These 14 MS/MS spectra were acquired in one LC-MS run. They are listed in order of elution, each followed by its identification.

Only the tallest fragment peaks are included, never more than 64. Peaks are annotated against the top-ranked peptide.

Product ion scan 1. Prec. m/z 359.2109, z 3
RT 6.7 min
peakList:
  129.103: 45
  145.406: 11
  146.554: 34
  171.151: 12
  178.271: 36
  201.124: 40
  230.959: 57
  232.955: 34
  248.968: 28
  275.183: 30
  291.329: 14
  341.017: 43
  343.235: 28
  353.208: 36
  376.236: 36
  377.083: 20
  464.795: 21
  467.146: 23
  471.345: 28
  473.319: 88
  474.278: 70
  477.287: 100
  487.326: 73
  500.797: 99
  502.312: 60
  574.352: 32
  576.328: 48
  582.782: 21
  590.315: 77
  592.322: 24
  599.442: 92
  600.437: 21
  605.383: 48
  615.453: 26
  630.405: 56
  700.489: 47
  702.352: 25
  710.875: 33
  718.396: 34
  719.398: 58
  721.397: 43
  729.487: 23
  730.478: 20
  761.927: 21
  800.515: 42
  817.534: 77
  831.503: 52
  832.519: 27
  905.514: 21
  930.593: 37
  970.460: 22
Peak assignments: 590.315 -> z5, 718.396 -> z6 +K, 831.503 -> z7 +I, 487.326 -> c4, 574.352 -> c5 +S, 721.397 -> c6 +M[+15.9949], 129.103 -> y1-H2O, 464.795 -> y8-H2O^2+, 201.124 -> a2, 353.208 -> prec-H2O^3+
Potential peptides:
* EVIKSM[+15.9949]KPK (98%)
Species: Homo sapiens

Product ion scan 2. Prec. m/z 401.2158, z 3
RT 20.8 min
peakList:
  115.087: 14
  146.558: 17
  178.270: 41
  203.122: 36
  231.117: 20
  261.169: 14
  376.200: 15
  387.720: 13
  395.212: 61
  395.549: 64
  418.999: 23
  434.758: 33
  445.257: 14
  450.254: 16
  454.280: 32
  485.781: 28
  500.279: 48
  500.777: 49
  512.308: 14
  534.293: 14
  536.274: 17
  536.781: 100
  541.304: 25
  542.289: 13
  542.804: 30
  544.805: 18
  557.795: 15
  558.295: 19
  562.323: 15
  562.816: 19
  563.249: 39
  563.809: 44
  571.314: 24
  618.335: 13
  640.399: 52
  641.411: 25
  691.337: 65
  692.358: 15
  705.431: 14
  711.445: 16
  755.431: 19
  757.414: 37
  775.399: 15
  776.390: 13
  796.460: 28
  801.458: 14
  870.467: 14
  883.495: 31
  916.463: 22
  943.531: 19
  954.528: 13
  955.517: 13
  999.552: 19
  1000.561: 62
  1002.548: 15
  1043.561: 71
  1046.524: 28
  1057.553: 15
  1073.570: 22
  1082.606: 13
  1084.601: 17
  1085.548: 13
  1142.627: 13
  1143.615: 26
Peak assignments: 434.758 -> y7^2+, 512.308 -> z4, 640.399 -> z5 +K, 755.431 -> z6 +D, 999.552 -> z8 +FP, 500.279 -> z8^2+, 563.249 -> c5, 691.337 -> c6 +K, 916.463 -> c8 +QP, 536.781 -> c9^2+ +R, 641.411 -> z5+H, 1000.561 -> z8+H, 395.212 -> prec-H2O^3+, 395.549 -> prec-H2O^3+ isotope, 500.777 -> z8^2+ isotope
Potential peptides:
* EGFPDKQPRK (99%)
Species: Homo sapiens

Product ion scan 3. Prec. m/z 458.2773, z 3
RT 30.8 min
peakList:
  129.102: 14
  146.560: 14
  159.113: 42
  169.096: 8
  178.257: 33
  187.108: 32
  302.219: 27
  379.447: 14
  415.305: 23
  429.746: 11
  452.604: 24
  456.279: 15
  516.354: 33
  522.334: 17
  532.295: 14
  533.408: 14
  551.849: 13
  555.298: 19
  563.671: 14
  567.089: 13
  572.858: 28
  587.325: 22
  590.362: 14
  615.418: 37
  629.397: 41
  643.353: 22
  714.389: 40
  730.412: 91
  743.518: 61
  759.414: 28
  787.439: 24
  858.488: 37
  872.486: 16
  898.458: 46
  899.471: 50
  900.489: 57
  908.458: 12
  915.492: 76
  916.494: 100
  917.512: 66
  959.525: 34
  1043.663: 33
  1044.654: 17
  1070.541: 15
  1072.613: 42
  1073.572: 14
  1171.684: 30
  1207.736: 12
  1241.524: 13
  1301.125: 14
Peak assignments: 759.414 -> z7, 858.488 -> z8 +V, 429.746 -> z8^2+, 959.525 -> z9 +T, 1072.613 -> z10 +I, 1171.684 -> z11 +V, 302.219 -> c3 +KGV, 415.305 -> c4 +I, 516.354 -> c5 +T, 615.418 -> c6 +V, 743.518 -> c7 +K, 1043.663 -> c10 +DGK, 522.334 -> c10^2+, 572.858 -> c11^2+ +T, 629.397 -> c12^2+ +L, 169.096 -> b2-NH3, 452.604 -> prec-NH3^3+
Potential peptides:
* KGVITVKDGKTLN (99%)
Species: Homo sapiens

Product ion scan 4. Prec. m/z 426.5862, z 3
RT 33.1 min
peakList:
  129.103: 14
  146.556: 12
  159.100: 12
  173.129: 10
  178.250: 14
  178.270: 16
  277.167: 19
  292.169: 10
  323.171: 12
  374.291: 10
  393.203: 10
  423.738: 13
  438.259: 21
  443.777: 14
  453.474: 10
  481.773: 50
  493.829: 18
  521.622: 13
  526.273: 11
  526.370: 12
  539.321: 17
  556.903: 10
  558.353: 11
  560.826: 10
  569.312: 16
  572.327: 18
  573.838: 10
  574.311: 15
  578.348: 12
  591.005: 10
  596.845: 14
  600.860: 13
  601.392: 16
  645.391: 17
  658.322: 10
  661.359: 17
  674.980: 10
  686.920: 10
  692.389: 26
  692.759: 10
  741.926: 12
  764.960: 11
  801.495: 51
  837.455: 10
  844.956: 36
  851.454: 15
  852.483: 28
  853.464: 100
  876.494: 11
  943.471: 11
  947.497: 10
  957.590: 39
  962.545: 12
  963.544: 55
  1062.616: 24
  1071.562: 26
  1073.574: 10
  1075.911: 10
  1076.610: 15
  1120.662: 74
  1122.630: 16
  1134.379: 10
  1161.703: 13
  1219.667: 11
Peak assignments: 539.321 -> y8^2+, 159.100 -> z1 +R, 438.259 -> z6^2+, 962.545 -> z7 +S, 481.773 -> z7^2+, 645.391 -> c6, 801.495 -> c7 +R, 957.590 -> c8 +R, 1120.662 -> c9 +Y, 560.826 -> c9^2+, 323.171 -> z2+H, 963.544 -> z7+H, 1062.616 -> z8+H, 173.129 -> a2
Potential peptides:
* TVVSIQRRYR (99%)
Species: Homo sapiens

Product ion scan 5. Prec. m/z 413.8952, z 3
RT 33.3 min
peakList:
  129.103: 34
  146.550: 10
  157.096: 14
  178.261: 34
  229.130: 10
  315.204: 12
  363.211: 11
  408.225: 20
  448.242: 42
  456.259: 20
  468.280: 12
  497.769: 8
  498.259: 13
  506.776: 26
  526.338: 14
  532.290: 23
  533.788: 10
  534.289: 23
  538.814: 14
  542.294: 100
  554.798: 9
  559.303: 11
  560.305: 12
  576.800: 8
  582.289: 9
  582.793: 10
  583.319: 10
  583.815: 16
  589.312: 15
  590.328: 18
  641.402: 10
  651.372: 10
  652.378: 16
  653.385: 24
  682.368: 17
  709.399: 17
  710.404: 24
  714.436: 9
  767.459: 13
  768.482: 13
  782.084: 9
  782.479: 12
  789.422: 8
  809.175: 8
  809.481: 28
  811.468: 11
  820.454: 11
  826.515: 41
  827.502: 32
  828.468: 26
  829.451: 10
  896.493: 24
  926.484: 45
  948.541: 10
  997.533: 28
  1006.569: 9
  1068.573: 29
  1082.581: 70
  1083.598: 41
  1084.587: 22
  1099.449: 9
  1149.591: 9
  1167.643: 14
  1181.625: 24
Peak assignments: 468.280 -> y3 +HRR, 363.211 -> y6^2+ +GTV, 456.259 -> y7^2+ +W, 506.776 -> y8^2+ +T, 1083.598 -> y9 +A, 542.294 -> y9^2+, 315.204 -> z2 +RR, 652.378 -> z5 +TVH, 709.399 -> z6 +G, 448.242 -> z7^2+ +W, 534.289 -> z9^2+ +AT, 583.815 -> z10^2+ +V, 157.096 -> b2 +GV, 532.290 -> c5, 589.312 -> c6 +G, 789.422 -> c8 +TV, 926.484 -> c9 +H, 1082.581 -> c10 +R, 651.372 -> y5-NH3, 497.769 -> y8-H2O^2+, 498.259 -> y8-NH3^2+, 533.788 -> y9-NH3^2+, 583.319 -> y10-NH3^2+, 653.385 -> z5+H, 710.404 -> z6+H, 997.533 -> z8+H, 1068.573 -> z9+H, 1167.643 -> z10+H, 129.103 -> a2, 408.225 -> prec-NH3^3+
Potential peptides:
* GVATWGTVHRR (99%)
Species: Homo sapiens

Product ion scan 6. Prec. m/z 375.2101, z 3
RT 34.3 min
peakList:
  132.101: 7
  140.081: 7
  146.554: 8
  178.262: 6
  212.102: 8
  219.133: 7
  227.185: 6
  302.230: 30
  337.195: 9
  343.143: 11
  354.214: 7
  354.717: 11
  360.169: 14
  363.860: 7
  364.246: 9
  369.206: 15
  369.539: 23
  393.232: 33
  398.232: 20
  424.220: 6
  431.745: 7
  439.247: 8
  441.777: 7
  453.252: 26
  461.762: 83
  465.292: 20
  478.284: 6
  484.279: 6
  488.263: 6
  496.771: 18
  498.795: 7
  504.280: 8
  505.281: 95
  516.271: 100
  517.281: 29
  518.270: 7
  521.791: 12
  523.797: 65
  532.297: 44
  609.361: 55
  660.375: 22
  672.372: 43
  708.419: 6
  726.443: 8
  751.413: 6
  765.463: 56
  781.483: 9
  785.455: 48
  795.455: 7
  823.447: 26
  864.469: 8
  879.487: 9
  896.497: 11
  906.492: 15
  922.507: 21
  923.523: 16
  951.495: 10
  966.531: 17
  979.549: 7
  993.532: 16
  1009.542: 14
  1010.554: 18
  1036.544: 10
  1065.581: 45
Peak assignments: 132.101 -> y1 +L, 219.133 -> y2 +S, 781.483 -> y6, 505.281 -> y8^2+ +PM, 337.195 -> y8^3+, 453.252 -> z4, 609.361 -> z5 +R, 765.463 -> z6 +R, 896.497 -> z7 +M, 212.102 -> b2 +NP, 343.143 -> b3 +M, 496.771 -> b8^2+, 360.169 -> c3 +NPM, 516.271 -> c4 +R, 672.372 -> c5 +R, 785.455 -> c6 +I, 393.232 -> c6^2+, 922.507 -> c7 +H, 461.762 -> c7^2+, 1009.542 -> c8 +S, 751.413 -> b6-NH3, 369.206 -> prec-H2O^3+, 369.539 -> prec-NH3^3+
Potential peptides:
* NPMRRIHSL (99%)
Species: Homo sapiens

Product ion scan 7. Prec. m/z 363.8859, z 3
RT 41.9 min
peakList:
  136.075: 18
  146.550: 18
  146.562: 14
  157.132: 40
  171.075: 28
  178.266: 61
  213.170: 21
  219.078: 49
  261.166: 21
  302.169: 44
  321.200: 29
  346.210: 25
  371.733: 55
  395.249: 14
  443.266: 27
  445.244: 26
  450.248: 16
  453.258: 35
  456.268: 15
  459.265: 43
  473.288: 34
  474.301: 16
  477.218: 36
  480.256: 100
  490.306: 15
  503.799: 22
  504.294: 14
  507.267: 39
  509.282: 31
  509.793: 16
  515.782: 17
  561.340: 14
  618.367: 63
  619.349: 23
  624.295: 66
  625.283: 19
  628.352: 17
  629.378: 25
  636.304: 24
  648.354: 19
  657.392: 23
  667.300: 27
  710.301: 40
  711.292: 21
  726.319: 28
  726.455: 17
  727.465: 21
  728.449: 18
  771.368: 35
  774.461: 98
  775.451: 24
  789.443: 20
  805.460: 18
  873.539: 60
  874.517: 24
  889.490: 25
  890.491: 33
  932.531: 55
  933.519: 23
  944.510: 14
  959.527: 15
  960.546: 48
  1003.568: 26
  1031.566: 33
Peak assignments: 371.733 -> y7^2+, 453.258 -> y8^2+ +Y, 473.288 -> z4, 629.378 -> z6 +VG, 889.490 -> z8 +YP, 445.244 -> b4, 561.340 -> c5, 618.367 -> c6 +G, 774.461 -> c7 +R, 873.539 -> c8 +V, 960.546 -> c9 +S, 474.301 -> z4+H, 157.132 -> a2, 136.075 -> imm. Y
Potential peptides:
* ALYPVGRVSK (99%)
Species: Homo sapiens

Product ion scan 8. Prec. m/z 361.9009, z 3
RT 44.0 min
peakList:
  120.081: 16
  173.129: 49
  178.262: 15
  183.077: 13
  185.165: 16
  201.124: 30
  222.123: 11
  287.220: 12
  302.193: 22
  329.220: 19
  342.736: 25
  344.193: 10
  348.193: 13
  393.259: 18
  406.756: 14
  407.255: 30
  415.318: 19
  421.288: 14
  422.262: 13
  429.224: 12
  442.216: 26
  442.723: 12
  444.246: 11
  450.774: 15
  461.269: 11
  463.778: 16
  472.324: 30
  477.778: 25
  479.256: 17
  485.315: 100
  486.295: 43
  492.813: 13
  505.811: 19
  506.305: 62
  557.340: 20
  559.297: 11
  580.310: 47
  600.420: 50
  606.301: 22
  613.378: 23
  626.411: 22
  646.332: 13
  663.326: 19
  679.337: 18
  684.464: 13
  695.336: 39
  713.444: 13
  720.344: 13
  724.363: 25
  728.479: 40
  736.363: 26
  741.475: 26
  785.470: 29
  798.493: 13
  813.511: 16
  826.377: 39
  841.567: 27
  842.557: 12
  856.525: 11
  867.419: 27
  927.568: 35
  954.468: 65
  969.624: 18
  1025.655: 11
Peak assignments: 492.813 -> y8^2+, 613.378 -> z5, 741.475 -> z6 +K, 472.324 -> c4, 600.420 -> c5 +K, 728.479 -> c6 +Q, 841.567 -> c7 +L, 421.288 -> c7^2+, 969.624 -> c8 +Q, 485.315 -> c8^2+, 486.295 -> z4+H, 856.525 -> z7+H, 185.165 -> a2
Potential peptides:
* VINKKQLQL (99%)
Species: Homo sapiens

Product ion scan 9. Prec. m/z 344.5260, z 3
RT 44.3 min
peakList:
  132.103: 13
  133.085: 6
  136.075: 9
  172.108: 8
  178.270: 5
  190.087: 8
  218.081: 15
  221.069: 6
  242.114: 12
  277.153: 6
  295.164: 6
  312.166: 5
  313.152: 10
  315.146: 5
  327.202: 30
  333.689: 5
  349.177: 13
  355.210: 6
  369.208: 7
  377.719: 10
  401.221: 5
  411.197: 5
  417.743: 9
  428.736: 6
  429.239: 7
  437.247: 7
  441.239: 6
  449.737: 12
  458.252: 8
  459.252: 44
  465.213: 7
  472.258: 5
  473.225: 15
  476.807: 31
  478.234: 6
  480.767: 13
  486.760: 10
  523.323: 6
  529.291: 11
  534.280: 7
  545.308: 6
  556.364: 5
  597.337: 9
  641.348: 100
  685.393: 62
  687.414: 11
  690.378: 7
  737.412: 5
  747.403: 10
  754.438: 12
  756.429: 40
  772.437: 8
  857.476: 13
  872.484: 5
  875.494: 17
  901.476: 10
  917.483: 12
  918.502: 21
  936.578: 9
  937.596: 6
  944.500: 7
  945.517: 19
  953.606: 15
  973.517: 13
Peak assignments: 132.103 -> y1 +L, 295.164 -> y2 +Y, 545.308 -> y4 +HL, 772.437 -> y6 +AR, 437.247 -> y7^2+ +T, 480.767 -> y8^2+ +S, 529.291 -> z4, 685.393 -> z5 +R, 756.429 -> z6 +A, 857.476 -> z7 +T, 429.239 -> z7^2+, 944.500 -> z8 +S, 737.412 -> b7, 369.208 -> b7^2+, 277.153 -> c3 +AST, 641.348 -> c6 +ARH, 754.438 -> c7 +L, 377.719 -> c7^2+, 917.483 -> c8 +Y, 459.252 -> c8^2+, 428.736 -> y7-NH3^2+, 472.258 -> y8-NH3^2+, 945.517 -> z8+H, 242.114 -> b3-H2O, 313.152 -> b4-H2O, 136.075 -> imm. Y
Potential peptides:
* ASTARHLYL (99%)
Species: Homo sapiens

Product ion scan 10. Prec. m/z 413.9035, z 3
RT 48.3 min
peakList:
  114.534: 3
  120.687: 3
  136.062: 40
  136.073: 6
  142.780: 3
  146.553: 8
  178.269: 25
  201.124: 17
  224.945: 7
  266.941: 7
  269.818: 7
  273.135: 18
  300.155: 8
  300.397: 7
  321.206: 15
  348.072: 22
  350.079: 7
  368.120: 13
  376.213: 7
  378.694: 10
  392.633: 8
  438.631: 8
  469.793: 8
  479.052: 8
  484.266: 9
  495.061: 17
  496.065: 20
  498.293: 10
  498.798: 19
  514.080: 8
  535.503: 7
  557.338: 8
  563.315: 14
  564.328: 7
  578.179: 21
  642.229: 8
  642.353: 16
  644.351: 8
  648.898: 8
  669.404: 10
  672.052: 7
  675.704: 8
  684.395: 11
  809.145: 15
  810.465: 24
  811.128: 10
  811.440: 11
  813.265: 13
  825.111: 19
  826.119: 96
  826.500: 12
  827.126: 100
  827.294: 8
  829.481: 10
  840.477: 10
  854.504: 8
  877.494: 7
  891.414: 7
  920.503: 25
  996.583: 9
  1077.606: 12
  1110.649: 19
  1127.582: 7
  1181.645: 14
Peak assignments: 557.338 -> z4, 644.351 -> z5 +S, 920.503 -> z7 +YL, 321.206 -> c2 +FR, 484.266 -> c3 +Y, 684.395 -> c5 +LS, 840.477 -> c6 +R, 996.583 -> c7 +R, 498.798 -> c7^2+, 563.315 -> c8^2+ +E, 136.073 -> imm. Y
Potential peptides:
* FRYLSRREL (90%)
Species: Homo sapiens

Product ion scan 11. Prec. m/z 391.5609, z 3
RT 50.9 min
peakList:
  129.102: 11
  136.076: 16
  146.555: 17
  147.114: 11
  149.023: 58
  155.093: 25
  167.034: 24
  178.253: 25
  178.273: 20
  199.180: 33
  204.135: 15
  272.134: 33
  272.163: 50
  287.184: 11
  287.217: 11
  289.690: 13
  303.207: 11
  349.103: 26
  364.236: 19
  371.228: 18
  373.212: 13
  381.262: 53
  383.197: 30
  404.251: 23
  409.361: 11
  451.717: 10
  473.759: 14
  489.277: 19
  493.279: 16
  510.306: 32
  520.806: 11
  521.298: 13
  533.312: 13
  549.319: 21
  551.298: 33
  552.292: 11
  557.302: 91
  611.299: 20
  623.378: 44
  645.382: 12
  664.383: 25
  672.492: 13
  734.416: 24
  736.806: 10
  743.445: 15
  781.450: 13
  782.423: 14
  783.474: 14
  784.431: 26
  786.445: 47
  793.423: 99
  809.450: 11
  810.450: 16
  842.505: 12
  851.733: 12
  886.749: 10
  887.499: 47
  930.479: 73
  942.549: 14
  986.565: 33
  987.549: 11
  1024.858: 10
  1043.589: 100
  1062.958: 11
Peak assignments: 147.114 -> y1 +K, 204.135 -> y2 +G, 303.207 -> y3 +V, 404.251 -> y4 +T, 809.450 -> y7 +EIY, 473.759 -> y8^2+ +H, 287.184 -> z3 +VGK, 551.298 -> z5 +YT, 664.383 -> z6 +I, 793.423 -> z7 +E, 930.479 -> z8 +H, 364.236 -> b3 +LIH, 493.279 -> b4 +E, 381.262 -> c3 +LIH, 510.306 -> c4 +E, 786.445 -> c6 +IY, 887.499 -> c7 +T, 986.565 -> c8 +V, 1043.589 -> c9 +G, 129.102 -> y1-H2O, 521.298 -> y9-H2O^2+, 199.180 -> a2, 136.076 -> imm. Y
Potential peptides:
* LIHEIYTVGK (99%)
Species: Homo sapiens

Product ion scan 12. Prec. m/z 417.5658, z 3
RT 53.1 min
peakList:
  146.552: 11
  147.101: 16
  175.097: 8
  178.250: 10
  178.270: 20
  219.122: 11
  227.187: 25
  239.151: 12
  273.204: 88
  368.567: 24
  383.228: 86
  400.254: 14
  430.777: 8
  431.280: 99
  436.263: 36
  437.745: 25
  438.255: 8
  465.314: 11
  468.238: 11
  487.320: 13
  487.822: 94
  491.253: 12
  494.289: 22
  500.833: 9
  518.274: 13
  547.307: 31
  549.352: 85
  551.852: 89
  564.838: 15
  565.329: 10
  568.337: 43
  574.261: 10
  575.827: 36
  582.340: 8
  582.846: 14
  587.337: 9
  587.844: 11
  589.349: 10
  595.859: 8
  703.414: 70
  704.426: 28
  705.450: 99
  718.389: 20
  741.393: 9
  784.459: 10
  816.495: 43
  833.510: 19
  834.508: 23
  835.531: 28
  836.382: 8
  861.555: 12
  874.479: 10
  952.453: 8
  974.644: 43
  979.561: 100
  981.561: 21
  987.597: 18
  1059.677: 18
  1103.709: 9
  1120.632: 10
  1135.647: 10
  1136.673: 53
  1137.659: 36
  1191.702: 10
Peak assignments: 784.459 -> z6, 468.238 -> c3 +MRY, 718.389 -> c5 +LH, 874.479 -> c6 +R, 437.745 -> c6^2+, 494.289 -> c7^2+ +I, 575.827 -> c8^2+ +Y
Potential peptides:
* MRYLHRIYV (85%)
Species: Homo sapiens

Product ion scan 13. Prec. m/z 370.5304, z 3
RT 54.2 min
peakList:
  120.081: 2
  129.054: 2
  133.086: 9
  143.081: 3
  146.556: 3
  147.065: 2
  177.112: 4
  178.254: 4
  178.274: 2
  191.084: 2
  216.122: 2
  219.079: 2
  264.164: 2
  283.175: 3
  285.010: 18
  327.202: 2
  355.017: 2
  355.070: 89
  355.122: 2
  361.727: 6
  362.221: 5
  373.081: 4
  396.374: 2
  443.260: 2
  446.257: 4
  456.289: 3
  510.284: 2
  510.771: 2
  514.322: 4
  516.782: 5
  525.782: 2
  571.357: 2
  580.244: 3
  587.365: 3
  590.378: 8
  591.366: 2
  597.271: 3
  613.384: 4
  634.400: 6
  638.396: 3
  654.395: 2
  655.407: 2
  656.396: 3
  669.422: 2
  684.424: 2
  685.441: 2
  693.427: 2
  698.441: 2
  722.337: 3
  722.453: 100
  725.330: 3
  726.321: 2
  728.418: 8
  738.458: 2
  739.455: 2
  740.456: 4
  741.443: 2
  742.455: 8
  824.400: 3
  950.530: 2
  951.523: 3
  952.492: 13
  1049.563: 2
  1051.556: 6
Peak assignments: 446.257 -> y7^2+, 514.322 -> z4, 613.384 -> z5 +V, 728.418 -> z6 +D, 219.079 -> b2 +SM, 580.244 -> b5 +FDV, 597.271 -> c5, 725.330 -> c6 +Q, 824.400 -> c7 +V, 952.492 -> c8 +K, 191.084 -> a2, 120.081 -> imm. F
Potential peptides:
* SMFDVQVKR (90%)
Species: Homo sapiens

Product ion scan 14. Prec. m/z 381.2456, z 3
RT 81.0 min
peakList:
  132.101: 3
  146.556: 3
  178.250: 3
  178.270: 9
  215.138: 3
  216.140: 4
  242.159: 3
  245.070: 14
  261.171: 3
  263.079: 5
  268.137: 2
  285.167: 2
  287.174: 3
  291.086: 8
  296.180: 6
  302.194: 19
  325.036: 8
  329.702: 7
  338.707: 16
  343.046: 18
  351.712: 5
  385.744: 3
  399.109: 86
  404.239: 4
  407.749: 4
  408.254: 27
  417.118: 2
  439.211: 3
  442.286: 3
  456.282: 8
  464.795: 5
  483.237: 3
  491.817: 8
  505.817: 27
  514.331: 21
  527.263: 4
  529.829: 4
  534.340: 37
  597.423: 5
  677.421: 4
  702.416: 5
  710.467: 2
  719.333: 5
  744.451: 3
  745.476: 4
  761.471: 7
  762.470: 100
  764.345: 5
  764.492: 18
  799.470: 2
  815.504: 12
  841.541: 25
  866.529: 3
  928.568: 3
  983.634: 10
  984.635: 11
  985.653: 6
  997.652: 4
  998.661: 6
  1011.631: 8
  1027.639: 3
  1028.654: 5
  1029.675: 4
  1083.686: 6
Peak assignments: 132.101 -> y1 +L, 597.423 -> z5, 841.541 -> z7 +FP, 997.652 -> z8 +R, 285.167 -> b2 +QR, 456.282 -> b7^2+, 505.817 -> b8^2+ +V, 302.194 -> c2 +QR, 702.416 -> c5 +FPR, 351.712 -> c5^2+, 815.504 -> c6 +I, 408.254 -> c6^2+, 464.795 -> c7^2+ +L, 514.331 -> c8^2+ +V, 268.137 -> b2-NH3, 404.239 -> a3
Potential peptides:
* QRFPRILVL (99%)
Species: Homo sapiens

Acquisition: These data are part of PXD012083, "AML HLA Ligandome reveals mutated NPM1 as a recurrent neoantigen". Organism of origin: Homo sapiens. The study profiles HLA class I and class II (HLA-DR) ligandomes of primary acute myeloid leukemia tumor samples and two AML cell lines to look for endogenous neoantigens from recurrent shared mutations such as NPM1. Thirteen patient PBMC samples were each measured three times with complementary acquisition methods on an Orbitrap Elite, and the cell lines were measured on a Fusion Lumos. Sample details: clinical group: acute myeloid leukemia; extract: HLA-bound peptides (immunoprecipitation). Enzyme: none (no digestion step). Tandem mass spectra were obtained by EThcD.